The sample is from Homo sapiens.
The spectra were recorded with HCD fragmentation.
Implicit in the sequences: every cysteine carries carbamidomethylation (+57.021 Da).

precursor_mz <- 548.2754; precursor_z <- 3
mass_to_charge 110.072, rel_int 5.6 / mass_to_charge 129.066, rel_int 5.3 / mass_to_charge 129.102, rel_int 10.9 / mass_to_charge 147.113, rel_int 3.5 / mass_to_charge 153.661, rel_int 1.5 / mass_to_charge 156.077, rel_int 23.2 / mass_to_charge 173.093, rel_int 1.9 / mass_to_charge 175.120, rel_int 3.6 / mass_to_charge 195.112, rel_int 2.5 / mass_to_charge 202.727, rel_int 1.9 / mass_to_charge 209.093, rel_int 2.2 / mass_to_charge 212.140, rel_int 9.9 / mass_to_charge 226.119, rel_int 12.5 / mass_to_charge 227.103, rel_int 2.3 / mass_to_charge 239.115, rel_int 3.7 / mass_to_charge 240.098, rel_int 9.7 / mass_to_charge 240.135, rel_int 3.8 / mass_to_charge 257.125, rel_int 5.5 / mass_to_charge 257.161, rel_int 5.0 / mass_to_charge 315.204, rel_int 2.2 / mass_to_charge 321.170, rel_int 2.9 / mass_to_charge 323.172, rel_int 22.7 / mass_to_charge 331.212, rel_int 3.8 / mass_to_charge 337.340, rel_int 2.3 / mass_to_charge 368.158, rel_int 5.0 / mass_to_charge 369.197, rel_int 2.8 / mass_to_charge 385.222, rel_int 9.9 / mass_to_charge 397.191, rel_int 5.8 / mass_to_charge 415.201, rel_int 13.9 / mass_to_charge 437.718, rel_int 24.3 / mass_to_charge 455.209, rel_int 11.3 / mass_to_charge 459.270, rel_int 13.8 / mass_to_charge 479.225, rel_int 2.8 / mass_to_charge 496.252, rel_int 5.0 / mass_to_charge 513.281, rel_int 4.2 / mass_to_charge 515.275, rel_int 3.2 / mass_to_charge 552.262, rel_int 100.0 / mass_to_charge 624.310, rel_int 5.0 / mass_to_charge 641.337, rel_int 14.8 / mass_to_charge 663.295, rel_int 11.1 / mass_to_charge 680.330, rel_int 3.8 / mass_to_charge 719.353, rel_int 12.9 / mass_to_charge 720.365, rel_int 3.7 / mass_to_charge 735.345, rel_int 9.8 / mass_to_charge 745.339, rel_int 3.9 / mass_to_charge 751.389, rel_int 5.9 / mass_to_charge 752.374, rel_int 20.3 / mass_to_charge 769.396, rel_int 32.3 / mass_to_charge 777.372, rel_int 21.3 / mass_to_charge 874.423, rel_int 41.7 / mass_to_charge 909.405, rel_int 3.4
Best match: KQQQQQPPQPPMAH
P(correct): 0.99
Modified residues: none
Chemical formula: C70H111N23O21S
Calculated monoisotopic mass: 1641.8046 Da
Intensity explained: 74%
Protein match: Homeobox protein CDX-1 (CDX1, P47902)
What each peak is:
- 156.077: y1
- 455.209: y4
- 552.262: y5
- 680.330: y6
- 777.372: y7
- 874.423: y8
- 437.718: y8 2+
- 257.161: b2
- 385.222: b3
- 513.281: b4
- 641.337: b5
- 321.170: b5 2+
- 769.396: b6
- 663.295: y6-NH3
- 240.135: b2-NH3
- 496.252: b4-NH3
- 624.310: b5-NH3
- 751.389: b6-H2O
- 752.374: b6-NH3
- 195.112: int PP
- 226.119: int QP
- 257.125: int QQ
- 323.172: int QPP
- 397.191: int PPMA
- 110.072: imm H